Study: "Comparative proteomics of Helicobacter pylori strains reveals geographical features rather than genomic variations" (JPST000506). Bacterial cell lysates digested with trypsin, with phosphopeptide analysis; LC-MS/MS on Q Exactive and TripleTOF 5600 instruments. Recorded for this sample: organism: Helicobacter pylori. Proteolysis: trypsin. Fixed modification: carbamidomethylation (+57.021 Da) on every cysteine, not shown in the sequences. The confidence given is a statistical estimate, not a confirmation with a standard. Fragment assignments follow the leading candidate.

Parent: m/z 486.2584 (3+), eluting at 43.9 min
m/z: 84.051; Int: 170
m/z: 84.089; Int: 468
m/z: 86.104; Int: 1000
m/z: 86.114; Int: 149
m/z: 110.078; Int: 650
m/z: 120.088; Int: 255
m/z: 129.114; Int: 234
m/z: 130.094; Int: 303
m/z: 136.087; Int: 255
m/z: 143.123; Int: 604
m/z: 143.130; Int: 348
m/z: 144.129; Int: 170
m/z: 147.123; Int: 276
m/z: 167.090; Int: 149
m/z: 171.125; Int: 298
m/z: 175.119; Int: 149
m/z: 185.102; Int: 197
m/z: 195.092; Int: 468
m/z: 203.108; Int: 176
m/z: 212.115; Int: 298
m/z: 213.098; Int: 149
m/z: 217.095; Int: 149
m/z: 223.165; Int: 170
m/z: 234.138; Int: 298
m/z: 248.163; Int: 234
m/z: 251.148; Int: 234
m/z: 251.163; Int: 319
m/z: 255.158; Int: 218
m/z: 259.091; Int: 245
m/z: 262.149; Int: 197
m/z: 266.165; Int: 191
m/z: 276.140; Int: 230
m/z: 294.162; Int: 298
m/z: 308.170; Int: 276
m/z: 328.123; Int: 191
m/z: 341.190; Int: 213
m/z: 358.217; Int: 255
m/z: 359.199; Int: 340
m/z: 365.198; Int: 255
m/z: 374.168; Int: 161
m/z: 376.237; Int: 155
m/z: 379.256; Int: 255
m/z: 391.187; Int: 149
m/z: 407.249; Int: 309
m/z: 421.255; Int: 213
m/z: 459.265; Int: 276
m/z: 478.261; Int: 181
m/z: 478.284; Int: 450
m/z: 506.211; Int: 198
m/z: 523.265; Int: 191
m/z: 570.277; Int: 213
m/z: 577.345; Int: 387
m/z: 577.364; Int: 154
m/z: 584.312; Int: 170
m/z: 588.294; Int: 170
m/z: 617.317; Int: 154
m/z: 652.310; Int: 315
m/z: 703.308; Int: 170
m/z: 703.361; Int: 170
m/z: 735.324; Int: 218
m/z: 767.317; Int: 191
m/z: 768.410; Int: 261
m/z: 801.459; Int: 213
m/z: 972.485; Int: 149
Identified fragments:
248.163 → y2
767.317 → y6
421.255 → b4
478.284 → b5
577.345 → b6
359.199 → y3-NH3
Candidate: AVIHGVIDEM(+15.99)QTK - 0.90
PTMs: oxidation on M10
Formula: C62H105N17O21S
Calculated mass: 1455.7392 Da
Precursor mass error: +9.7 ppm
Matched intensity: 11%
Bonds covered: 5 of 12
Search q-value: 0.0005
Precursor neutral mass: 1455.753 Da